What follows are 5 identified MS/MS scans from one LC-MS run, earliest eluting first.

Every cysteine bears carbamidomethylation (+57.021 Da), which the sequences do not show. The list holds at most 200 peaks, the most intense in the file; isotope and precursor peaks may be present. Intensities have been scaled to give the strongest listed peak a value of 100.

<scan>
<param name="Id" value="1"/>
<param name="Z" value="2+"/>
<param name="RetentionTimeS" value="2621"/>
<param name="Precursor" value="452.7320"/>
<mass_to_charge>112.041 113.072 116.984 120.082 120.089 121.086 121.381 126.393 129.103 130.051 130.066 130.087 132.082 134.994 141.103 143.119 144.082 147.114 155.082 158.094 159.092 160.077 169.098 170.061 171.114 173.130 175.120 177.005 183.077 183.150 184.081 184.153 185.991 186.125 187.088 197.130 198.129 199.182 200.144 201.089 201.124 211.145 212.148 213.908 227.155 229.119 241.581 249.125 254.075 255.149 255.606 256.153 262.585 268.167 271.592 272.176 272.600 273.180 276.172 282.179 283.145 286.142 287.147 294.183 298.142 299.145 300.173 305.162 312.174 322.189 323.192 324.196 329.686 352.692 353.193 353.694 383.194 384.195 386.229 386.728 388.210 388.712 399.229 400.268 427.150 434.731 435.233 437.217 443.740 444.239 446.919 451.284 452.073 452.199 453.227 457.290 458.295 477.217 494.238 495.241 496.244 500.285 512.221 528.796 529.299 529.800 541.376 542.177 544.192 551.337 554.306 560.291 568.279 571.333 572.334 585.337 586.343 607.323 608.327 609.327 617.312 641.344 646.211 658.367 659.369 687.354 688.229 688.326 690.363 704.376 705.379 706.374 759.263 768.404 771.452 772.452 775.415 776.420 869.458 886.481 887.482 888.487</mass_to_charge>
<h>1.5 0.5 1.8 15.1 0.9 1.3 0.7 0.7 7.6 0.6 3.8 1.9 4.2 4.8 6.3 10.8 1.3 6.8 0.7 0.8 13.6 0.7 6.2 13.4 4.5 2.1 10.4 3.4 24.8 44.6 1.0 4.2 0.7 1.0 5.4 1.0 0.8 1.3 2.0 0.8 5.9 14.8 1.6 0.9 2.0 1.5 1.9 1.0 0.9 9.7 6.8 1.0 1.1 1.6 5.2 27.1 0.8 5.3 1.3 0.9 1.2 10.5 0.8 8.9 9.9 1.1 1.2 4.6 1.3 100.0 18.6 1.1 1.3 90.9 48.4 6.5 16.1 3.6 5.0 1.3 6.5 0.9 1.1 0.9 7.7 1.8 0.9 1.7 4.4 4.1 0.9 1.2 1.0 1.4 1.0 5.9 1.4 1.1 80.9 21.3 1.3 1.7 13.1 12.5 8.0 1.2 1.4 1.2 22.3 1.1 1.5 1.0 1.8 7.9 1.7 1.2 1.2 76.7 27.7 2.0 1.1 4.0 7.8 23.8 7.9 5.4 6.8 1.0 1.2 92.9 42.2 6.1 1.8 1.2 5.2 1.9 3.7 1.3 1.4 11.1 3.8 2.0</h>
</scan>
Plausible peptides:
1) [Acetyl]-SAPLGDFR (confidence 99%)
Mass error: +4.9 ppm; Bonds covered: 7 of 7; Measured neutral mass: 903.449 Da; Residues the ladder does not order: none
Labelled peaks:
m/z 322.189: y2
m/z 704.376: y6
m/z 352.692: y6 2+
m/z 494.238: y4
m/z 607.323: y5
m/z 353.193: y6 2+ iso1
m/z 183.150: internal PL-CO
m/z 705.379: y6 iso1
m/z 608.327: y5 iso1
m/z 183.077: b2-H2O
m/z 495.241: y4 iso1
m/z 323.192: y2 iso1
m/z 383.194: internal PLGD
m/z 120.082: immonium F
m/z 211.145: internal PL
m/z 143.119: internal LG-CO
m/z 286.142: internal LGD
m/z 175.120: y1
m/z 298.142: b3
m/z 353.694: y6 2+ iso2
m/z 388.210: y7 2+
m/z 141.103: internal AP-CO
m/z 169.098: internal AP
m/z 687.354: y6-NH3
m/z 305.162: y2-NH3
m/z 171.114: internal LG
m/z 184.153: internal PL-CO iso1
m/z 775.415: y7
m/z 384.195: internal PLGD iso1
m/z 609.327: y5 iso2
m/z 437.217: y3
m/z 268.167: internal PLG
m/z 212.148: internal PL iso1
m/z 121.086: immonium F iso1
m/z 776.420: y7 iso1
m/z 496.244: y4 iso2
m/z 299.145: b3 iso1
m/z 324.196: y2 iso2
m/z 184.081: b2-H2O iso1
m/z 388.712: y7 2+ iso1
m/z 201.089: b2
m/z 158.094: y1-NH3
m/z 287.147: internal LGD iso1
m/z 130.051: b1

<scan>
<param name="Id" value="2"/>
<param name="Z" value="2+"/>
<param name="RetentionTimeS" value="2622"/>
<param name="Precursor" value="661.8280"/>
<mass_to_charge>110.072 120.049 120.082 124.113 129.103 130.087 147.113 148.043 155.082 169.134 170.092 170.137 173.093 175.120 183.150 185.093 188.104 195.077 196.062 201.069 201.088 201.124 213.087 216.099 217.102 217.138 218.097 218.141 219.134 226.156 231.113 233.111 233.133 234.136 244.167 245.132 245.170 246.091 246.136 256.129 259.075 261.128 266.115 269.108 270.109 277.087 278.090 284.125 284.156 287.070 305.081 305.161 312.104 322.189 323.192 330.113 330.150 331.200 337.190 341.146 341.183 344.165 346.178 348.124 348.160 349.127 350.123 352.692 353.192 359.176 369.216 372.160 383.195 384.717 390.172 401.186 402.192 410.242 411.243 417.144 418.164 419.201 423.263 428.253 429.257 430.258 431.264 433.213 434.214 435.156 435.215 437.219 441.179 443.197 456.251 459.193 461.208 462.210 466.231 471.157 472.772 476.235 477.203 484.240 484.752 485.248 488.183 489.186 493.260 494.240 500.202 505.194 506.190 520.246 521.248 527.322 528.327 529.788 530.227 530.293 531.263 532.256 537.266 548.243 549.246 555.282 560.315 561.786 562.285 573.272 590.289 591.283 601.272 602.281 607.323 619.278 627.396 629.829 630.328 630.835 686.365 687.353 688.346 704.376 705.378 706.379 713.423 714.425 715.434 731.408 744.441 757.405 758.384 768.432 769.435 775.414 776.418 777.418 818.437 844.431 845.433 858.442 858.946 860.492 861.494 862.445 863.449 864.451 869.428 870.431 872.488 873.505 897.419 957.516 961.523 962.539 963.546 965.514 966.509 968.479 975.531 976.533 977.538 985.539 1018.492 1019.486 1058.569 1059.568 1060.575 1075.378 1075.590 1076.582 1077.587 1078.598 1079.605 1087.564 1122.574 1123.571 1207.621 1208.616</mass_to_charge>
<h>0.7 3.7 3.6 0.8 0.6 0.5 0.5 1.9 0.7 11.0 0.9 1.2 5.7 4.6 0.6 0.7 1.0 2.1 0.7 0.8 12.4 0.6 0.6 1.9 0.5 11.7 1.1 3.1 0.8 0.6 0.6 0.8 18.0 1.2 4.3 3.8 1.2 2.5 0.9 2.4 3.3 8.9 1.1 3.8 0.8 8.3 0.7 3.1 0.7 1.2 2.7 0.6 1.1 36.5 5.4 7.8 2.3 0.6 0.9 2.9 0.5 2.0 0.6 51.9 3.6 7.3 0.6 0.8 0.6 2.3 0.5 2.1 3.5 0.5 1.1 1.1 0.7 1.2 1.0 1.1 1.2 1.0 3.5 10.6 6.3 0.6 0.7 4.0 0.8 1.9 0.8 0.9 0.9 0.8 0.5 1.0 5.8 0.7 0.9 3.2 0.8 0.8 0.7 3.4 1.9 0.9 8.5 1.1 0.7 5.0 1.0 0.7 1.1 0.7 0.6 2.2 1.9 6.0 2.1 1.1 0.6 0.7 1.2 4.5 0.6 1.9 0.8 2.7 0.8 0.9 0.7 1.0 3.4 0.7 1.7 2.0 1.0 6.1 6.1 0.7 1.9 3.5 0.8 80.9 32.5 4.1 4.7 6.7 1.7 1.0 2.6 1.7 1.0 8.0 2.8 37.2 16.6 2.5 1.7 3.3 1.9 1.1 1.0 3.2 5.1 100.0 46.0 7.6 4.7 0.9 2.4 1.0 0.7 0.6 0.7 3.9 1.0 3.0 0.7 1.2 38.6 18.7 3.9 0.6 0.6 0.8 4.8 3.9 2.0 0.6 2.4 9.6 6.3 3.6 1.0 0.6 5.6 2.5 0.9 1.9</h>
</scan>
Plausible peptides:
1) AEM[Oxidation]ISAPLGDFR (confidence 99%)
Mass error: +5.9 ppm; Bonds covered: 10 of 11; From protein: Cdc42 effector protein 4 (CDC42EP4, Q9H3Q1); Measured neutral mass: 1321.641 Da; Residues the ladder does not order: A1-E2
Labelled peaks:
m/z 862.445: y8
m/z 704.376: y6
m/z 348.124: b3
m/z 863.449: y8 iso1
m/z 975.531: y9
m/z 775.414: y7
m/z 322.189: y2
m/z 705.378: y6 iso1
m/z 976.533: y9 iso1
m/z 233.133: internal M[Oxidation]I-CO
m/z 776.418: y7 iso1
m/z 201.088: b2
m/z 261.128: internal M[Oxidation]I
m/z 277.087: internal EM[Oxidation]
m/z 330.113: b3-H2O
m/z 864.451: y8 iso2
m/z 349.127: b3 iso1
m/z 629.829: parent-CH4SO 2+
m/z 630.328: parent-CH4SO 2+ iso1
m/z 529.788: y10-CH4SO 2+
m/z 461.208: b4
m/z 173.093: a2
m/z 1122.574: y10
m/z 323.192: y2 iso1
m/z 494.240: y4
m/z 1058.569: y10-CH4SO
m/z 175.120: y1
m/z 548.243: b5
m/z 706.379: y6 iso2
m/z 433.213: a4
m/z 977.538: y9 iso2
m/z 1059.568: y10-CH4SO iso1
m/z 348.160: internal M[Oxidation]IS
m/z 120.082: immonium F
m/z 687.353: y6-NH3
m/z 383.195: internal PLGD
m/z 484.240: b5-CH4SO
m/z 601.272: b6-H2O
m/z 259.075: internal EM[Oxidation]-H2O
m/z 844.431: y8-H2O
m/z 284.125: b3-CH4SO
m/z 561.786: y10 2+
m/z 1123.571: y10 iso1
m/z 777.418: y7 iso2
m/z 256.129: internal SAP
m/z 330.150: internal M[Oxidation]IS-H2O
m/z 530.227: b5-H2O
m/z 372.160: internal EM[Oxidation]I-H2O
m/z 1060.575: y10-CH4SO iso2
m/z 619.278: b6
m/z 555.282: b6-CH4SO
m/z 845.433: y8-H2O iso1
m/z 686.365: y6-H2O
m/z 757.405: y7-H2O
m/z 607.323: y5
m/z 234.136: internal M[Oxidation]I-CO iso1
m/z 530.293: y10-CH4SO 2+ iso1
m/z 390.172: internal EM[Oxidation]I
m/z 758.384: y7-NH3
m/z 419.201: internal M[Oxidation]ISA
m/z 591.283: a6
m/z 437.219: y3
m/z 434.214: a4 iso1
m/z 352.692: y6 2+
m/z 443.197: b4-H2O
m/z 562.285: y10 2+ iso1
m/z 520.246: a5
m/z 630.835: parent-CH4SO 2+ iso2
m/z 278.090: internal EM[Oxidation] iso1
m/z 477.203: internal EM[Oxidation]IS
m/z 462.210: b4 iso1
m/z 602.281: b6-H2O iso1
m/z 957.516: y9-H2O
m/z 353.192: y6 2+ iso1
m/z 549.246: b5 iso1
m/z 201.124: internal IS
m/z 305.161: y2-NH3
m/z 369.216: internal ISAP

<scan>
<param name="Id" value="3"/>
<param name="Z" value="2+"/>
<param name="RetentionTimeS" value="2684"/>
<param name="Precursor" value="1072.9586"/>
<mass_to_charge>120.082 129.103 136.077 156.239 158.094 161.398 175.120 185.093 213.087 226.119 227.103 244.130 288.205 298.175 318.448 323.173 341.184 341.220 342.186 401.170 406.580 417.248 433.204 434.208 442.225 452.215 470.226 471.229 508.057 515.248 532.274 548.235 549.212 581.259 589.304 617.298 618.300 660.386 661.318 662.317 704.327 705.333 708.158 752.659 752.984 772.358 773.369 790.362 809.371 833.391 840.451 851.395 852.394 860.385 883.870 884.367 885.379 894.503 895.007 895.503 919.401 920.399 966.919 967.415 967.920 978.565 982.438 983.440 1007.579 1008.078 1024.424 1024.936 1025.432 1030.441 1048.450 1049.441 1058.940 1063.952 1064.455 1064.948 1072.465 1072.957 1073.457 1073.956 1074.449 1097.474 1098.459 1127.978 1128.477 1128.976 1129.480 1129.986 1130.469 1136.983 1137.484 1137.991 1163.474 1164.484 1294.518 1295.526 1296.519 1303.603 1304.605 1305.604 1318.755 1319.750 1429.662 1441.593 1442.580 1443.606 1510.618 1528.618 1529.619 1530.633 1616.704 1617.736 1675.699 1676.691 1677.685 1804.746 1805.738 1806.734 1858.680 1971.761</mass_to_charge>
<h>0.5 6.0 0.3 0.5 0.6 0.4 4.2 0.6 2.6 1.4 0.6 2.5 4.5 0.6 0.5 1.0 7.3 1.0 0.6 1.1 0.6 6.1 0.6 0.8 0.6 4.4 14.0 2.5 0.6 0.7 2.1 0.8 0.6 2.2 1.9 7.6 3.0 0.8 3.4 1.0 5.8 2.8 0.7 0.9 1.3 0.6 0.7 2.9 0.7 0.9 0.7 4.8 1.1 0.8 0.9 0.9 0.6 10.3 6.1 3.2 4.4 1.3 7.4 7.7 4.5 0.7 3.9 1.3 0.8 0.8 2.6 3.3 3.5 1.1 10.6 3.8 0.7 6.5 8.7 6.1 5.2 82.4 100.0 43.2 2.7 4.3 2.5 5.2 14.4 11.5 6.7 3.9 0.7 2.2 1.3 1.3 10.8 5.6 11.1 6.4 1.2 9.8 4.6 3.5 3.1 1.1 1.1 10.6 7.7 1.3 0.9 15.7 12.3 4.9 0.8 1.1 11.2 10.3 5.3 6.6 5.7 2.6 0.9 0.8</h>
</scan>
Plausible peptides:
1) PDKEFSFMDEEEEDEIR (confidence 99%)
Mass error: +6.3 ppm; Bonds covered: 16 of 16; From protein: Cdc42 effector protein 4 (CDC42EP4, Q9H3Q1); Measured neutral mass: 2143.903 Da; Residues the ladder does not order: none
Labelled peaks:
m/z 1073.457: parent 2+ iso1
m/z 1072.957: parent 2+
m/z 1073.956: parent 2+ iso2
m/z 1528.618: y12
m/z 470.226: b4
m/z 1529.619: y12 iso1
m/z 1675.699: y13
m/z 1294.518: y10
m/z 1163.474: y9
m/z 1048.450: y8
m/z 1441.593: y11
m/z 1676.691: y13 iso1
m/z 1064.455: parent-H2O 2+ iso1
m/z 967.415: y15 2+ iso1
m/z 617.298: b5
m/z 966.919: y15 2+
m/z 341.184: b3
m/z 1804.746: y14
m/z 1063.952: parent-H2O 2+
m/z 1295.526: y10 iso1
m/z 1064.948: parent-H2O 2+ iso2
m/z 417.248: y3
m/z 704.327: b6
m/z 1805.738: y14 iso1
m/z 1164.484: y9 iso1
m/z 1677.685: y13 iso2
m/z 1530.633: y12 iso2
m/z 851.395: b7
m/z 967.920: y15 2+ iso2
m/z 288.205: y2
m/z 919.401: y7
m/z 452.215: b4-H2O
m/z 1097.474: b9
m/z 175.120: y1
m/z 982.438: b8
m/z 661.318: y5
m/z 618.300: b5 iso1
m/z 790.362: y6
m/z 705.333: b6 iso1
m/z 1074.449: parent 2+ iso3
m/z 1806.734: y14 iso2
m/z 213.087: b2
m/z 1024.424: y16 2+
m/z 244.130: internal DK
m/z 471.229: b4 iso1
m/z 532.274: y4
m/z 589.304: a5
m/z 920.399: y7 iso1
m/z 983.440: b8 iso1
m/z 1296.519: y10 iso2
m/z 1030.441: y8-H2O
m/z 852.394: b7 iso1
m/z 662.317: y5 iso1
m/z 323.173: b3-H2O
m/z 1510.618: y12-H2O
m/z 833.391: b7-H2O
m/z 515.248: y4-NH3
m/z 342.186: b3 iso1
m/z 772.358: y6-H2O
m/z 158.094: y1-NH3
m/z 185.093: a2
m/z 120.082: immonium F

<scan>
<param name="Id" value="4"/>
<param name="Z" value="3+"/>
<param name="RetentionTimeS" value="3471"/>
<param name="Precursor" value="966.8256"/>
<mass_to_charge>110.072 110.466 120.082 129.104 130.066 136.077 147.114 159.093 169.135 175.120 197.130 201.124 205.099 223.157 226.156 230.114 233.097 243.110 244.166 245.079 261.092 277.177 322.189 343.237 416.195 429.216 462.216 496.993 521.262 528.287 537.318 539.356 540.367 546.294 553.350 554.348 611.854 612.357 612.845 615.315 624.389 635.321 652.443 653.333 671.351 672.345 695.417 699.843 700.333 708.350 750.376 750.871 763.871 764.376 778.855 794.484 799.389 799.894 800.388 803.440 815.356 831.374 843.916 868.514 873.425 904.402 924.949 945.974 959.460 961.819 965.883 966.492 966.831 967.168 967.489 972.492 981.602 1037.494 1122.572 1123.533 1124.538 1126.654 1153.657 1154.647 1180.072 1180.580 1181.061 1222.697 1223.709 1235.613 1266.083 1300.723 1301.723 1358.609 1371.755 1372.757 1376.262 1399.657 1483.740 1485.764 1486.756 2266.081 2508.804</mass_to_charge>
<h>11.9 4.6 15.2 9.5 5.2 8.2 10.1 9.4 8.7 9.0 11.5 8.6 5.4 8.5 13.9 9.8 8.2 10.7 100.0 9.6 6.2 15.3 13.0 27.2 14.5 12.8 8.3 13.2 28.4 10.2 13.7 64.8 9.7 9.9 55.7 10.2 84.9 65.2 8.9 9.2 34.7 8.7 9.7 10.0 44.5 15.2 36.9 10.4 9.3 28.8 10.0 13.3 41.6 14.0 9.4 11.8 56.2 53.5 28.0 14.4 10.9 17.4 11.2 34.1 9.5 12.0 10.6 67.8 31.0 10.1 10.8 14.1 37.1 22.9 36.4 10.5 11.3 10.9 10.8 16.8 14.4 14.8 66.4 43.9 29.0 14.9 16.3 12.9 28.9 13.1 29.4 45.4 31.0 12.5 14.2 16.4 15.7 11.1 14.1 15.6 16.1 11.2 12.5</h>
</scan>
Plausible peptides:
1) [Acetyl]-GAAGPHSPDPLLDEQAFGDLTDLPVVPK (confidence 90%)
Mass error: +3.5 ppm; Bonds covered: 11 of 27; From protein: Cdc42 effector protein 4 (CDC42EP4, Q9H3Q1); Measured neutral mass: 2897.455 Da; Residues the ladder does not order: G1-E14, G18-D19, T21-D22, P24-V25
Labelled peaks:
m/z 244.166: y2
m/z 1153.657: y11
m/z 539.356: y5
m/z 1300.723: y12
m/z 966.831: parent 3+
m/z 868.514: y8
m/z 1301.723: y12 iso1
m/z 343.237: y3
m/z 967.168: parent 3+ iso1
m/z 1372.757: y13 iso1
m/z 120.082: immonium F
m/z 1371.755: y13
m/z 226.156: y2-H2O
m/z 110.072: immonium H
m/z 981.602: y9
m/z 1399.657: b14
m/z 147.114: y1
m/z 652.443: y6
m/z 873.425: b17 2+
m/z 129.104: y1-H2O
m/z 700.333: b14 2+

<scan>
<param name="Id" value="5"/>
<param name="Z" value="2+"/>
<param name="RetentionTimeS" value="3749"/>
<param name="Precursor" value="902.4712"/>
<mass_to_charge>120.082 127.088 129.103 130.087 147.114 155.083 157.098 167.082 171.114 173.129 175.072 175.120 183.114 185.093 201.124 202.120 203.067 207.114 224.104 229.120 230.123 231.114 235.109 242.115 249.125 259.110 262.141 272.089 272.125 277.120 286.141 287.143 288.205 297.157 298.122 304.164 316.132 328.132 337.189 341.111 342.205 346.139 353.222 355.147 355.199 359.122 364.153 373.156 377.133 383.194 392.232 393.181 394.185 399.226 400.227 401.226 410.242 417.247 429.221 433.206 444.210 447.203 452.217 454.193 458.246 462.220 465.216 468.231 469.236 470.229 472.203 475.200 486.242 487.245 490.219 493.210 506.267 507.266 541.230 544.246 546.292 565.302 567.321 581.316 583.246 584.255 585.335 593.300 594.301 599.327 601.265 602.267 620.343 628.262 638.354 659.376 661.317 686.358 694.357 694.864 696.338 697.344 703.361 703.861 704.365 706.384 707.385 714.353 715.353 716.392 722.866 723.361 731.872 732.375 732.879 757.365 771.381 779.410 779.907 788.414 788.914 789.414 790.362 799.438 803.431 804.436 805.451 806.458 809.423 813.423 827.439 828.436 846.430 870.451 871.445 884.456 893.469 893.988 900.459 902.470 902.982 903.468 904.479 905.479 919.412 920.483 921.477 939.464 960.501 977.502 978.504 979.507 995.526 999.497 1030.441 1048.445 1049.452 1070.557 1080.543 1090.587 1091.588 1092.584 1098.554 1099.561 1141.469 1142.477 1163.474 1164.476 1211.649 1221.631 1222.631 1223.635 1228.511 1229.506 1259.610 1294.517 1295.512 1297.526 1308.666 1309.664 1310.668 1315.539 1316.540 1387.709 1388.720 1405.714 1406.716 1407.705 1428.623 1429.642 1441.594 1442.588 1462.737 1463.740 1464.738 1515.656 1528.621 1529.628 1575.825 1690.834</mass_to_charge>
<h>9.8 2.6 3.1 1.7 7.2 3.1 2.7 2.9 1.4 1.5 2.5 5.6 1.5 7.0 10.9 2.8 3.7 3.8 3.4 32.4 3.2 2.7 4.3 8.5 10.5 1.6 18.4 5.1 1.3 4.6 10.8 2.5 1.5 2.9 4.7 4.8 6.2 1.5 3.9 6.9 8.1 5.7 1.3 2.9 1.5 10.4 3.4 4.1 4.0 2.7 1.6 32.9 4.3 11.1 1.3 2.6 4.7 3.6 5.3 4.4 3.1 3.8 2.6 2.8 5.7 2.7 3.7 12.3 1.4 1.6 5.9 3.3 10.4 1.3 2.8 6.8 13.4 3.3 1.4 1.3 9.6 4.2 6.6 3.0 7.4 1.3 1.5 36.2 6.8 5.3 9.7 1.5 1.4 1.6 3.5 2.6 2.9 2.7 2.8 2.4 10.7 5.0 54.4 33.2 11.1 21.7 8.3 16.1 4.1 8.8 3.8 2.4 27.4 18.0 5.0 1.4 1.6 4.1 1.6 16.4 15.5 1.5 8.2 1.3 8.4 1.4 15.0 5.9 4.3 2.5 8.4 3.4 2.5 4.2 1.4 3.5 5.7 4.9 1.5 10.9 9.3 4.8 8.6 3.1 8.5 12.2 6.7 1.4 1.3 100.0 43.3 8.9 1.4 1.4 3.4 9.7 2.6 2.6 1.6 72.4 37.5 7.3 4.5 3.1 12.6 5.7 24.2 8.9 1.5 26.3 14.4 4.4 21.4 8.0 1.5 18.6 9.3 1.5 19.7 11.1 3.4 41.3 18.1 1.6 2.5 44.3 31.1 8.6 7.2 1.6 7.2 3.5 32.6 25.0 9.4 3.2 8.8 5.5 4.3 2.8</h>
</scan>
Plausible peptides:
1) IDLGPSMLGDVLSIMDK (confidence 99%)
Mass error: +6.7 ppm; Bonds covered: 16 of 16; From protein: Cdc42 effector protein 4 (CDC42EP4, Q9H3Q1); Measured neutral mass: 1802.928 Da; Residues the ladder does not order: none
Labelled peaks:
m/z 977.502: y9
m/z 1090.587: y10
m/z 703.361: y13 2+
m/z 1405.714: y13
m/z 978.504: y9 iso1
m/z 1091.588: y10 iso1
m/z 593.300: y5
m/z 703.861: y13 2+ iso1
m/z 393.181: y3
m/z 1462.737: y14
m/z 229.120: b2
m/z 1406.716: y13 iso1
m/z 731.872: y14 2+
m/z 1221.631: y11
m/z 1463.740: y14 iso1
m/z 706.384: y6
m/z 1308.666: y12
m/z 262.141: y2
m/z 732.375: y14 2+ iso1
m/z 788.414: y15 2+
m/z 714.353: b7
m/z 788.914: y15 2+ iso1
m/z 805.451: y7
m/z 1222.631: y11 iso1
m/z 506.267: y4
m/z 920.483: y8
m/z 704.365: y13 2+ iso2
m/z 399.226: b4
m/z 1309.664: y12 iso1
m/z 902.470: parent 2+
m/z 201.124: a2
m/z 286.141: internal DLG
m/z 696.338: b7-H2O
m/z 486.242: internal PSMLG
m/z 601.265: internal PSMLGD
m/z 1464.738: y14 iso2
m/z 979.507: y9 iso2
m/z 242.115: internal GPS
m/z 827.439: b8
m/z 707.385: y6 iso1
m/z 342.205: b3
m/z 1092.584: y10 iso2
m/z 147.114: y1
m/z 185.093: internal PS
m/z 594.301: y5 iso1
m/z 316.132: internal PSM
m/z 806.458: y7 iso1
m/z 893.469: parent-H2O 2+
m/z 429.221: internal PSML
m/z 697.344: b7-H2O iso1
m/z 732.879: y14 2+ iso2
m/z 298.122: internal PSM-H2O
m/z 1098.554: b11
m/z 1223.635: y11 iso2
m/z 394.185: y3 iso1
m/z 1575.825: y15
m/z 809.423: b8-H2O
m/z 565.302: b6-H2O
m/z 779.410: y15-H2O 2+
m/z 373.156: internal GPSM
m/z 715.353: b7 iso1
m/z 722.866: y14-H2O 2+
m/z 884.456: b9
m/z 1310.668: y12 iso2
m/z 224.104: internal GPS-H2O
m/z 828.436: b8 iso1
m/z 507.266: y4 iso1
m/z 230.123: b2 iso1
m/z 129.103: y1-H2O
m/z 1099.561: b11 iso1
m/z 155.083: internal GP
m/z 167.082: internal PS-H2O
m/z 694.357: y13-H2O 2+
m/z 1690.834: y16
m/z 383.194: internal DLGP
m/z 686.358: a7
m/z 157.098: internal PS-CO
m/z 1070.557: a11
m/z 127.088: internal GP-CO
m/z 287.143: internal DLG iso1
m/z 1388.720: y13-H2O iso1
m/z 723.361: y14-H2O 2+ iso1
m/z 694.864: y13-H2O 2+ iso1
m/z 130.087: y1-NH3
m/z 779.907: y15-H2O 2+ iso1
m/z 1387.709: y13-H2O
m/z 1080.543: b11-H2O
m/z 355.199: internal LGPS
m/z 1211.649: b12
m/z 602.267: internal PSMLGD iso1
m/z 789.414: y15 2+ iso2
m/z 171.114: internal LG
m/z 799.438: a8
m/z 272.125: internal GDV
m/z 400.227: b4 iso1
m/z 487.245: internal PSMLG iso1

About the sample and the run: The sample derives from Homo sapiens. Fragmentation method: HCD.